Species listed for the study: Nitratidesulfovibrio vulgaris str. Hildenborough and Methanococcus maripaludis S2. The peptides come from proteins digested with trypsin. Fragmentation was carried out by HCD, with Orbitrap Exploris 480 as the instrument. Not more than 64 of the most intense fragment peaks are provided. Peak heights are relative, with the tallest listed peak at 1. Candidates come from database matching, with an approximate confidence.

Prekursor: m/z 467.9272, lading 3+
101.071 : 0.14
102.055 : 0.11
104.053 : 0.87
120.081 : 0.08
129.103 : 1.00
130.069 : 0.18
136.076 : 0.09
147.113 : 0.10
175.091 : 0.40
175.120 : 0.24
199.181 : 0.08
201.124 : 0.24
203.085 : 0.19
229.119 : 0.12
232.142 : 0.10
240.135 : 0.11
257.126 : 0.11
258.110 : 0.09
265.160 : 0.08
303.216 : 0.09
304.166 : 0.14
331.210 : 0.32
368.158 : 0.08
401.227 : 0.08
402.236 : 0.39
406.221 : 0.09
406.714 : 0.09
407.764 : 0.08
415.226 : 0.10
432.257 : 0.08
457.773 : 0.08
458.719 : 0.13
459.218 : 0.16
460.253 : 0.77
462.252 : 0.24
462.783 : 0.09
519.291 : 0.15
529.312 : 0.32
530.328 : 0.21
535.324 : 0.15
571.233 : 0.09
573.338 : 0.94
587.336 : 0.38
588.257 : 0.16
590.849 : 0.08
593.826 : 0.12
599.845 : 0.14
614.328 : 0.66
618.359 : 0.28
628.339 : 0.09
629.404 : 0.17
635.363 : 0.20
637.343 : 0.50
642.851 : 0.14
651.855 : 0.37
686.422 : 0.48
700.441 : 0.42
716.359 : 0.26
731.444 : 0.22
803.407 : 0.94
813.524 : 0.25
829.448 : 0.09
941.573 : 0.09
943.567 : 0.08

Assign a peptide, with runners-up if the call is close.
KSNEEKLLEVGR - good, 90%

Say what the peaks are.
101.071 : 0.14 [unassigned]
102.055 : 0.11 [immonium E]
104.053 : 0.87 [unassigned]
120.081 : 0.08 [unassigned]
129.103 : 1.00 [unassigned]
130.069 : 0.18 [unassigned]
136.076 : 0.09 [unassigned]
147.113 : 0.10 [unassigned]
175.091 : 0.40 [unassigned]
175.120 : 0.24 [y1]
199.181 : 0.08 [unassigned]
201.124 : 0.24 [unassigned]
203.085 : 0.19 [unassigned]
229.119 : 0.12 [unassigned]
232.142 : 0.10 [y2]
240.135 : 0.11 [unassigned]
257.126 : 0.11 [unassigned]
258.110 : 0.09 [unassigned]
265.160 : 0.08 [unassigned]
303.216 : 0.09 [unassigned]
304.166 : 0.14 [unassigned]
331.210 : 0.32 [y3]
368.158 : 0.08 [unassigned]
401.227 : 0.08 [unassigned]
402.236 : 0.39 [unassigned]
406.221 : 0.09 [b7-H2O++]
406.714 : 0.09 [b7-NH3++]
407.764 : 0.08 [y7++]
415.226 : 0.10 [b7++]
432.257 : 0.08 [unassigned]
457.773 : 0.08 [unassigned]
458.719 : 0.13 [unassigned]
459.218 : 0.16 [b4]
460.253 : 0.77 [y4]
462.252 : 0.24 [parent-NH3+++]
462.783 : 0.09 [unassigned]
519.291 : 0.15 [unassigned]
529.312 : 0.32 [unassigned]
530.328 : 0.21 [unassigned]
535.324 : 0.15 [unassigned]
571.233 : 0.09 [b5-NH3]
573.338 : 0.94 [y5]
587.336 : 0.38 [unassigned]
588.257 : 0.16 [unassigned]
590.849 : 0.08 [unassigned]
593.826 : 0.12 [y10++]
599.845 : 0.14 [unassigned]
614.328 : 0.66 [unassigned]
618.359 : 0.28 [unassigned]
628.339 : 0.09 [y11-H2O++]
629.404 : 0.17 [unassigned]
635.363 : 0.20 [unassigned]
637.343 : 0.50 [y11++]
642.851 : 0.14 [unassigned]
651.855 : 0.37 [unassigned]
686.422 : 0.48 [y6]
700.441 : 0.42 [unassigned]
716.359 : 0.26 [b6]
731.444 : 0.22 [unassigned]
803.407 : 0.94 [unassigned]
813.524 : 0.25 [unassigned]
829.448 : 0.09 [b7]
941.573 : 0.09 [unassigned]
943.567 : 0.08 [y8]
Probable second peptide in the scan: MAEGAQLAVKPSAK/3 at m/z 467.59, with 147.11 = y1, 203.09 = b2, 402.24 = y4, 530.33 = y5, 629.40 = y6, 700.44 = y7, 813.52 = y8